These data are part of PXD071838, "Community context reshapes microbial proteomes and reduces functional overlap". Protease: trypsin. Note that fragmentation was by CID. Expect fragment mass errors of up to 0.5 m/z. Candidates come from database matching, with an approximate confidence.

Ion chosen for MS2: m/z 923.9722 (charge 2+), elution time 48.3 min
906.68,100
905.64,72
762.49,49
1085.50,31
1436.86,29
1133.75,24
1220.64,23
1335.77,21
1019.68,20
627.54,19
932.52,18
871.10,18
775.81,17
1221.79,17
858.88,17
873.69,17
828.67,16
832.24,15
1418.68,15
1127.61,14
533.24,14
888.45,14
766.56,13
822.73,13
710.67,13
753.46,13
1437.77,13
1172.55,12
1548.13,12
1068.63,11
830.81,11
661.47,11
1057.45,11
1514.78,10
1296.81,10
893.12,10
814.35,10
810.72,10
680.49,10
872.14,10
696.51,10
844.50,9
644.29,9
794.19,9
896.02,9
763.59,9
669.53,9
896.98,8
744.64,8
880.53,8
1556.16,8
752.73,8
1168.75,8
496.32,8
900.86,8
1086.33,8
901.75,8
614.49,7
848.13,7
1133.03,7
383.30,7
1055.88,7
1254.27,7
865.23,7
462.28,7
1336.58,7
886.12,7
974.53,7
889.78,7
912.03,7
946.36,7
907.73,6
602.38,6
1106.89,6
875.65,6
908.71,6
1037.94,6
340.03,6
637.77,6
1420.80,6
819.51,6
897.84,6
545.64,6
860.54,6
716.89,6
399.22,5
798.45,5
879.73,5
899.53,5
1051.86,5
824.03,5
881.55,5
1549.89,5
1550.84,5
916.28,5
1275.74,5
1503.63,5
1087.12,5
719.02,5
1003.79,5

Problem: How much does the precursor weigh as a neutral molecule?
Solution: Evaluating 2 × (m/z − 1.00728) gives 1845.930 Da.

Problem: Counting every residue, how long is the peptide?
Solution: Number of residues: 18.

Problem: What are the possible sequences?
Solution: IAIITDSNSGITQAEGEK [confident]

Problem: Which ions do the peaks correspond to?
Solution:
762.49 y7
1085.50 b11
1436.86 y14
1133.75 y11
1220.64 y12
1335.77 y13
1019.68 y10
627.54 b6
932.52 y9
775.81 y15++
1221.79 y12 isotope
828.67 b8
832.24 y16++
533.24 y5
1437.77 y14 isotope
1068.63 b11-NH3
661.47 y6
1514.78 b15
1296.81 b13-H2O
810.72 b8-H2O
696.51 b7-H2O
763.59 y7 isotope
1168.75 b12-H2O
1086.33 b11 isotope
462.28 y4
1336.58 y13 isotope
875.65 y8
1549.89 y15
1550.84 y15 isotope
719.02 y14++

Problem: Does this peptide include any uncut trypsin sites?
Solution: It has none.

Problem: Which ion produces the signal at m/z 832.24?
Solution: You are looking at y16++ at m/z 832.24, which corresponds to the last 16 residues (IITDSNSGITQAEGEK), charge 2+.